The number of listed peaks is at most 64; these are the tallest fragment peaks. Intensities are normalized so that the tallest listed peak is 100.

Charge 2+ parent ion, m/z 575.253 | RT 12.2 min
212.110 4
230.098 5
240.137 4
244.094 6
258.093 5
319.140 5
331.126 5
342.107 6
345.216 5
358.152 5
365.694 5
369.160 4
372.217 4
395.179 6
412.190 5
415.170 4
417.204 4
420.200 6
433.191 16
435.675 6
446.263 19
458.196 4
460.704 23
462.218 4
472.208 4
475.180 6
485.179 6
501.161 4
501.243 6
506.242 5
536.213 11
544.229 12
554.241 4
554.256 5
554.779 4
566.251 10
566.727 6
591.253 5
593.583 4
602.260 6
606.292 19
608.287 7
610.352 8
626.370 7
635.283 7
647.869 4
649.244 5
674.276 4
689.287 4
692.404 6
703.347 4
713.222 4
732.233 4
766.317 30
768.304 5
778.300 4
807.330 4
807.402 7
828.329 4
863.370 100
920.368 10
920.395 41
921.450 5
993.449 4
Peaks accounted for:
  345.216 y3 +PTK
  446.263 y4 +T
  606.292 y5 +C[Carbamidomethyl]
  766.317 y6 +C[Carbamidomethyl]
  863.370 y7 +P
  920.395 y8 +G
  460.704 y8(2+)
  566.251 parent-H2O(2+)
  230.098 internal PC[Carbamidomethyl]-CO
  258.093 internal PC[Carbamidomethyl]
Suggested sequence: GTAGPC[Carbamidomethyl]C[Carbamidomethyl]TPTK [0.99]
Modifications: carbamidomethylation on C6 and carbamidomethylation on C7
Chemical formula: C45H76N14O17S2
Calculated mass: 1148.4954 Da
Share of listed intensity explained: 47%
Precursor neutral mass: 1148.491 Da
Order not fixed by the main ion series: G1-A3, P9-K11

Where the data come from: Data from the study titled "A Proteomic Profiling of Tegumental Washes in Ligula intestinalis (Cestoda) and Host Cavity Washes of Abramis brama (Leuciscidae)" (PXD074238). The digestion used trypsin. The peptides were measured on timsTOF Pro.